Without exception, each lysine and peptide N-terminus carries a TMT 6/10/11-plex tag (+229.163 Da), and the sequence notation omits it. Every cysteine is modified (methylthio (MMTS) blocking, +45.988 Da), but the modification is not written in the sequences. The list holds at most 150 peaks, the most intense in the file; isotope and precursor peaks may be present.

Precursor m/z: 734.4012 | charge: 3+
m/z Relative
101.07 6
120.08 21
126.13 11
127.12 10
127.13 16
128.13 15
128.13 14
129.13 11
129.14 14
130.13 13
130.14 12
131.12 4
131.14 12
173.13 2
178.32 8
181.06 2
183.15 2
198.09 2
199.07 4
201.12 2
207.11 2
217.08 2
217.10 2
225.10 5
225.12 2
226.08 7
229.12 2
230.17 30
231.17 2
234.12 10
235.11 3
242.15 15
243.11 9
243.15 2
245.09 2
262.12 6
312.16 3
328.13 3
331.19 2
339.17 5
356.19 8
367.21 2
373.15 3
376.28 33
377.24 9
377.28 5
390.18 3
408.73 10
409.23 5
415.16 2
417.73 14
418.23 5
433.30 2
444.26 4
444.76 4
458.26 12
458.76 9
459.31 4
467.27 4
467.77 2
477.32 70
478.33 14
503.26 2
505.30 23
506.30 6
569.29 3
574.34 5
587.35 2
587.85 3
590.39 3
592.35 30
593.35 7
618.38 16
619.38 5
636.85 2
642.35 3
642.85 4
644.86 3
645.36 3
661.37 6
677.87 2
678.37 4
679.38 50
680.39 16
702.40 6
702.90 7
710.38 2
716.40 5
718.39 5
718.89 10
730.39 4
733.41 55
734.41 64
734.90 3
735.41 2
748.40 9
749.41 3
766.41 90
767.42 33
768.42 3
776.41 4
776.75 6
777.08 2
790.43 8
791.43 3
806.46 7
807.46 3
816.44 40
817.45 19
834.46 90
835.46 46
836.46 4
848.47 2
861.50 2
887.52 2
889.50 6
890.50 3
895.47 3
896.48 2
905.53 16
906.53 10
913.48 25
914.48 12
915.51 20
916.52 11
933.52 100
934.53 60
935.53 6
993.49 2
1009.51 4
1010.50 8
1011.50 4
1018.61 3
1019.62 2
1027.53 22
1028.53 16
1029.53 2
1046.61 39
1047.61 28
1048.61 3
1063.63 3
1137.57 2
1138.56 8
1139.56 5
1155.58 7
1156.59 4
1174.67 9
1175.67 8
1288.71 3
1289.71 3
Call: FQLDTVLQNFSSDTK
How sure: very strong
Other candidates: none found
Modified residues: only the fixed ones | Formula: C93[13C]8H159N21[15N]2O31 | Mass error: +1.6 ppm | Explained intensity: 79% | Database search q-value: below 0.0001
What each peak is:
  101.07 Imm-Q
  120.08 Imm-F
  126.13 reporter ion
  127.12 reporter ion
  127.13 reporter ion
  128.13 reporter ion
  128.13 reporter ion
  129.13 reporter ion
  129.14 reporter ion
  130.13 reporter ion
  130.14 reporter ion
  131.14 reporter ion
  173.13 int TV-CO
  199.07 int DT-H2O
  201.12 int TV
  207.11 int FS-CO
  217.08 int DT
  217.10 int FS-H2O
  229.12 int LD
  230.17 tag ion
  231.17 tag ion iso1
  234.12 int NF-CO
  235.11 int FS
  242.15 int QL
  243.11 int QN
  243.15 int QL iso1
  262.12 int NF
  331.19 y4-H2O++
  356.19 int LQN
  376.28 y1
  377.24 b1
  377.28 y1 iso1
  390.18 int QNF
  459.31 y2-H2O
  477.32 y2
  478.33 y2 iso1
  503.26 int LQNF
  505.30 b2
  506.30 b2 iso1
  569.29 y8-H2O++
  574.34 y3-H2O
  590.39 a3
  592.35 y3
  593.35 y3 iso1
  618.38 b3
  619.38 b3 iso1
  661.37 y4-H2O
  679.38 y4
  680.39 y4 iso1
  748.40 y5-H2O
  749.41 y5-H2O iso1
  766.41 y5
  767.42 y5 iso1
  768.42 y5 iso2
  806.46 a5
  807.46 a5 iso1
  816.44 b5-H2O
  817.45 b5-H2O iso1
  834.46 b5
  835.46 b5 iso1
  836.46 b5 iso2
  895.47 y6-H2O
  896.48 y6-H2O iso1
  905.53 a6
  906.53 a6 iso1
  913.48 y6
  914.48 y6 iso1
  915.51 b6-H2O
  916.52 b6-H2O iso1
  933.52 b6
  934.53 b6 iso1
  935.53 b6 iso2
  1009.51 y7-H2O
  1010.50 y7-NH3
  1011.50 y7-NH3 iso1
  1018.61 a7
  1019.62 a7 iso1
  1027.53 y7
  1028.53 y7 iso1
  1029.53 y7 iso2
  1046.61 b7
  1047.61 b7 iso1
  1048.61 b7 iso2
  1137.57 y8-H2O
  1138.56 y8-NH3
  1139.56 y8-NH3 iso1
  1155.58 y8
  1156.59 y8 iso1
  1174.67 b8
  1175.67 b8 iso1
  1288.71 b9
  1289.71 b9 iso1

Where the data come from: Organism of origin: Mus musculus. The proteins underwent trypsin digestion. For these measurements the instrument was Orbitrap Fusion Lumos.